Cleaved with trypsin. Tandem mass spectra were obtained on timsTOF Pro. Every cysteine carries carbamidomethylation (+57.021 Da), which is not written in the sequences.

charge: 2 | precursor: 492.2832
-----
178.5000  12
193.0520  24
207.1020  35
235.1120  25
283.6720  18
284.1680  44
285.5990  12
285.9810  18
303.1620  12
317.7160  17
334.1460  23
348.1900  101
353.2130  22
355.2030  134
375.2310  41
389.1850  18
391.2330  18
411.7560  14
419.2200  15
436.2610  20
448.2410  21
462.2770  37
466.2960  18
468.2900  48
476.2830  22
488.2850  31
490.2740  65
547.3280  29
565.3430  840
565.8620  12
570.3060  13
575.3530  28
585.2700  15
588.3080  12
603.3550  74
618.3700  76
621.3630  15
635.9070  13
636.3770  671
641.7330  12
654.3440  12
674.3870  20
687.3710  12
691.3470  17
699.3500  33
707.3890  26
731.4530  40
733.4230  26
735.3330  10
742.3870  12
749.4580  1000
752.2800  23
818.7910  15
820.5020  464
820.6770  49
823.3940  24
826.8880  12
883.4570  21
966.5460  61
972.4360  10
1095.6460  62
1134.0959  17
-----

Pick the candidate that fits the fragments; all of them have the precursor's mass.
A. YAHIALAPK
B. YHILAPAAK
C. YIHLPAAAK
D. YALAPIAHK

YALAPIAHK (D).

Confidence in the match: 99%
Assigned peaks: 284.1680 (y2+); 355.2030 (y3+); 468.2900 (y4+); 565.3430 (y5+); 636.3770 (y6+); 749.4580 (y7+); 375.2310 (y7++); 820.5020 (y8+); 235.1120 (b2+); 348.1900 (b3+); 419.2200 (b4+); 391.2330 (a4+); 353.2130 (int. ALAP)